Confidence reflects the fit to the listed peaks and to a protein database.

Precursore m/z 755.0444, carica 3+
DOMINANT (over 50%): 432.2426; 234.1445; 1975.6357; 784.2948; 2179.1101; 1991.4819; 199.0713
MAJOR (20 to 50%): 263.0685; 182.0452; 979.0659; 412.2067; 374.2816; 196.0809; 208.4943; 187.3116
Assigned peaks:
- 432.2426: y4
- 234.1445: y2
- 199.0713: b2-CH4SO
- 263.0685: b2
Leading candidate: DM[Oxidation]ASFHERPIVFALSNPTSK (0.60)
Observed mass: 2262.111 Da

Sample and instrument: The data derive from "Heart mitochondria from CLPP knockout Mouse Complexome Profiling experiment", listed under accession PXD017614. The specimen is from Mus musculus. Conditions of this sample: material: heart mitochondria; extract: digitonin, BN-PAGE gel slices. The peptides come from proteins digested with trypsin. Data were collected on Q Exactive. Processing: isotope clusters collapsed and converted to charge 1; other peaks left as measured.